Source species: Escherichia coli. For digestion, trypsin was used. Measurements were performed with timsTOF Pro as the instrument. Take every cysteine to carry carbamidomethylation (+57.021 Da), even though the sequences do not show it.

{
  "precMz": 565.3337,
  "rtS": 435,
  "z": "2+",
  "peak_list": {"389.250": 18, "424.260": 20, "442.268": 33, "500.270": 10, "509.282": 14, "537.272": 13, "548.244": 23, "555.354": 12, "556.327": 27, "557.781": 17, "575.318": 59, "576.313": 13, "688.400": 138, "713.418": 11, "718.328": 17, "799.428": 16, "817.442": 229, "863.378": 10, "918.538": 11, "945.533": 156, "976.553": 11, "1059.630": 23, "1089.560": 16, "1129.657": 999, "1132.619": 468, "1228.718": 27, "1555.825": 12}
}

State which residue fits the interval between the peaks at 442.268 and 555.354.
Gap 113.086: leucine or isoleucine (L/I), residue mass 113.084.

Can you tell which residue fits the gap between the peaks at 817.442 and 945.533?
The two peaks differ by 128.091; this matches lysine (K), residue mass 128.095.

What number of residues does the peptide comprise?
The peptide is 10 residues long.

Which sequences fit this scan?
#1 ALKELGEITR (99%)

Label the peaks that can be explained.
389.250 is y3 | 575.318 is y5 | 688.400 is y6 | 817.442 is y7 | 945.533 is y8 | 442.268 is b4 | 555.354 is b5 | 799.428 is y7-H2O | 424.260 is b4-H2O | 556.327 is prec-H2O(2+) | 1129.657 is prec

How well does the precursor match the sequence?
Theory gives m/z 565.3324; the error is then +2.3 ppm.